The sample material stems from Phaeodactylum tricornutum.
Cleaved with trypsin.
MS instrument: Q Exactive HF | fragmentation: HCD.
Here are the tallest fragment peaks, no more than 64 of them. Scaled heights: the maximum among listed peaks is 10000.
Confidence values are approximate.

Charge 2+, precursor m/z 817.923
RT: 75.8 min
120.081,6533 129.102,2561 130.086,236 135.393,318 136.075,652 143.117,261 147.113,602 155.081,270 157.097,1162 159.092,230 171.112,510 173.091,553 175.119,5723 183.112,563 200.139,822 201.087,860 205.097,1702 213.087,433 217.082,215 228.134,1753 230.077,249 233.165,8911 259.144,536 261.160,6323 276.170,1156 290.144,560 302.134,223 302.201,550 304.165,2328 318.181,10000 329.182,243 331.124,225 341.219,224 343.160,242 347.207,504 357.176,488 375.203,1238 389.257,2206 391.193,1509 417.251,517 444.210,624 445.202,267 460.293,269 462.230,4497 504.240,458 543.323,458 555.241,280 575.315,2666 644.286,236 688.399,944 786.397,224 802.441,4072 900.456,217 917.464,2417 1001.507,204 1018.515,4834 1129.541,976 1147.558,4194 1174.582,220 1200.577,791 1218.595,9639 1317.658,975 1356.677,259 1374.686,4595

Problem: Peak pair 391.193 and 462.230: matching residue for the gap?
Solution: The step is 71.037; alanine (A) has residue mass 71.037 and matches it.

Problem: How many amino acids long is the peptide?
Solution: Peptide length = 15 residues.

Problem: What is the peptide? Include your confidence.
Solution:
* IFGVAETDNLIATDR 99%

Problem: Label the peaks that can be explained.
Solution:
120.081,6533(imm. F) 129.102,2561(internal-GV-CO) 130.086,236(?) 135.393,318(?) 136.075,652(?) 143.117,261(internal-VA-CO) 147.113,602(?) 155.081,270(internal-AT-H2O) 157.097,1162(internal-GV) 159.092,230(?) 171.112,510(internal-VA) 173.091,553(internal-AT) 175.119,5723(y1) 183.112,563(?) 200.139,822(internal-NL-CO) 201.087,860(internal-AE) 205.097,1702(internal-FG) 213.087,433(?) 217.082,215(internal-TD) 228.134,1753(internal-NL) 230.077,249(internal-DN) 233.165,8911(a2) 259.144,536(?) 261.160,6323(b2) 276.170,1156(?) 290.144,560(y2) 302.134,223(internal-AET) 302.201,550(?) 304.165,2328(internal-FGV) 318.181,10000(b3) 329.182,243(?) 331.124,225(internal-TDN) 341.219,224(internal-NLI) 343.160,242(internal-DNL) 347.207,504(?) 357.176,488(internal-GVAE) 375.203,1238(internal-FGVA) 389.257,2206(a4) 391.193,1509(y3) 417.251,517(b4) 444.210,624(internal-TDNL) 445.202,267(y4-NH3) 460.293,269(?) 462.230,4497(y4) 504.240,458(?) 543.323,458(?) 555.241,280(?) 575.315,2666(y5) 644.286,236(?) 688.399,944(y6) 786.397,224(?) 802.441,4072(y7) 900.456,217(?) 917.464,2417(y8) 1001.507,204(?) 1018.515,4834(y9) 1129.541,976(y10-H2O) 1147.558,4194(y10) 1174.582,220(?) 1200.577,791(y11-H2O) 1218.595,9639(y11) 1317.658,975(y12) 1356.677,259(y13-H2O) 1374.686,4595(y13)

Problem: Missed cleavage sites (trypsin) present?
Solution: Missed sites: 0.

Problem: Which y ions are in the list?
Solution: y1, y2, y3, y4, y5, y6, y7, y8, y9, y10, y11, y12 and y13.

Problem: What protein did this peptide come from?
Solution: Uncharacterized protein (PHATRDRAFT_46187, B7G0C7), residues 123 to 137.